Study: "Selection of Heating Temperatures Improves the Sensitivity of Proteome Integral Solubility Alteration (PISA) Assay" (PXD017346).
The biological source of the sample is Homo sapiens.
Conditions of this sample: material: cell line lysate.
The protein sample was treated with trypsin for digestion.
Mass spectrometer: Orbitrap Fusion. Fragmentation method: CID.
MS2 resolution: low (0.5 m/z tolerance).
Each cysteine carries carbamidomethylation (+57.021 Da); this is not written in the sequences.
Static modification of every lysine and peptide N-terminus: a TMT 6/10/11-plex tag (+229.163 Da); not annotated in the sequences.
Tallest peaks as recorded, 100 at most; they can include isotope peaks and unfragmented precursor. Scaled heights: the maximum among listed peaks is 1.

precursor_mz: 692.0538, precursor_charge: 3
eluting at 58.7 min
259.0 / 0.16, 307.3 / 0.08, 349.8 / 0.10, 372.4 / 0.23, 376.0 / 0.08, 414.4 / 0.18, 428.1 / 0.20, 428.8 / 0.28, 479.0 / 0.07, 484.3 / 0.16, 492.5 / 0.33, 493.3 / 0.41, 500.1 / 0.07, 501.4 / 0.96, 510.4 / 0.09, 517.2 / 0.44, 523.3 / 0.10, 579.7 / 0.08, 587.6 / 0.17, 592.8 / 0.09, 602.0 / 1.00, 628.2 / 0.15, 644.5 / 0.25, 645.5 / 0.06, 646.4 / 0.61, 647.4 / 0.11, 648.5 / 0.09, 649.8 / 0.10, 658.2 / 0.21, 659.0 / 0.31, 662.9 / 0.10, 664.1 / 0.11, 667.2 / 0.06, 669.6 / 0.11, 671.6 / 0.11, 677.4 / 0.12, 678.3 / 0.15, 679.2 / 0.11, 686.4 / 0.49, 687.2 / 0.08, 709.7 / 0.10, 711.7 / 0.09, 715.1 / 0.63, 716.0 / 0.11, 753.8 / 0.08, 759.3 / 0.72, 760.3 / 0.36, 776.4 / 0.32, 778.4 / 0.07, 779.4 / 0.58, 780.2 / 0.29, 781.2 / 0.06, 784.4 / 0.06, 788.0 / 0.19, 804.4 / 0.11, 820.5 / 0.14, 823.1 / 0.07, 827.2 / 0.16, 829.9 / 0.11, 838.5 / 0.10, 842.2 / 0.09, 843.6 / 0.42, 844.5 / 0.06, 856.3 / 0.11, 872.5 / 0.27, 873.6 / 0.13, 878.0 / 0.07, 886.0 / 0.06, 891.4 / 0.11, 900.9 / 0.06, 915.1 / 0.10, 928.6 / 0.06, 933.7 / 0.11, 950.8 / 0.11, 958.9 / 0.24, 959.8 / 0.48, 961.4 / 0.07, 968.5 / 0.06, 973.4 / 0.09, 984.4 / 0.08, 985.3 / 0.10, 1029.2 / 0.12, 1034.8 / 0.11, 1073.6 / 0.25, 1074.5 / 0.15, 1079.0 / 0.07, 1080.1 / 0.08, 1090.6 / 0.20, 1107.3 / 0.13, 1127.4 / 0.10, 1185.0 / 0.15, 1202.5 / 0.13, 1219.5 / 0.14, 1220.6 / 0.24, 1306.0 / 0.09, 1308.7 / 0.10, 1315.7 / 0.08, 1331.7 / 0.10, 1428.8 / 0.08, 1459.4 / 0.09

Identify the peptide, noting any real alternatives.
RLNLEEW(+31.99)ILEQLTR 90%

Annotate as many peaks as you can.
307.3 [b3++], 493.3 [b6++], 500.1 [y4-NH3], 517.2 [y4], 602.0 [b7++], 646.4 [y5], 647.4 [y5 isotope], 658.2 [b8++], 686.4 [precursor-H2O+++], 715.1 [b9++], 759.3 [y6], 760.3 [y6 isotope], 779.4 [b10++], 838.5 [b5-NH3], 843.6 [b11++], 872.5 [y7], 873.6 [y7 isotope], 950.8 [b13++], 984.4 [b6], 1090.6 [y8], 1219.5 [y9], 1315.7 [b8], 1428.8 [b9]